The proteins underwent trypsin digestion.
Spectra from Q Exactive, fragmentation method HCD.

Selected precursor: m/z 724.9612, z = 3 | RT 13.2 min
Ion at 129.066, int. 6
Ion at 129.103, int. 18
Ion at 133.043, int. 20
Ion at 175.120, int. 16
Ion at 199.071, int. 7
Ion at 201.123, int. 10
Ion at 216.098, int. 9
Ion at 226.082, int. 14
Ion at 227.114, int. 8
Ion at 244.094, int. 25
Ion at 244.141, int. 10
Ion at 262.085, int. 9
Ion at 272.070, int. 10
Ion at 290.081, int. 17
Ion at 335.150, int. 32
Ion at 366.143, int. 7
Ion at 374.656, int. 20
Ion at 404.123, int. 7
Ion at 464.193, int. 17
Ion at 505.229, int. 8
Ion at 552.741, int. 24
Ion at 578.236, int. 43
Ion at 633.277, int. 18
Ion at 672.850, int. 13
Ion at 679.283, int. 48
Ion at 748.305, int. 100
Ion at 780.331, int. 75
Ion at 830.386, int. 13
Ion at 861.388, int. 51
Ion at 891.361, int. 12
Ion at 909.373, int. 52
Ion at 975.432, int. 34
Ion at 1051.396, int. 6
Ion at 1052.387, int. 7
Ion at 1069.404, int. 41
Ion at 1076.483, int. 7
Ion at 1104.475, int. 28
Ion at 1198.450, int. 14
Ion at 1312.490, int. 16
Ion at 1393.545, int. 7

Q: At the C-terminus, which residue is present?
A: Arginine, written R.

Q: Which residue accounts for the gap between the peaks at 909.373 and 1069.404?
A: Here the gap is 160.031, a match for cysteine (C) with carbamidomethylation with its residue mass of 160.031.

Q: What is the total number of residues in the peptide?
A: 17 residues.

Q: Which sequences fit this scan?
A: SRTC[Carbamidomethyl]QDINEC[Carbamidomethyl]ETTNEC[Carbamidomethyl]R
How sure: 99%
Not ruled out: -

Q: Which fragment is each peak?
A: {"b6": 748.305, "y6": 780.331, "y7": 909.373, "b7": 861.388, "y5": 679.283, "y4": 578.236, "y8": 1069.404, "b8": 975.432, "y2": 335.150, "b9": 1104.475, "internal QD": 244.094, "b9²⁺": 552.741, "b6²⁺": 374.656, "imm C(cam)": 133.043, "b5": 633.277, "y3": 464.193, "internal EC[Carbamidomethyl]": 290.081, "y1": 175.120, "y10": 1312.490, "y9": 1198.450, "y7-H2O": 891.361, "b2": 244.141, "internal EC[Carbamidomethyl]-H2O": 272.070, "internal TC[Carbamidomethyl]": 262.085, "internal TN": 216.098, "b2-NH3": 227.114, "a9": 1076.483, "internal C[Carbamidomethyl]QD": 404.123, "b11": 1393.545, "b6-NH3²⁺": 366.143, "y8-NH3": 1052.387, "y8-H2O": 1051.396}

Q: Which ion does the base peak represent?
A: The peak at m/z 748.305 comes from b6, that is, the first 6 residues (SRTCQD), charge 1+.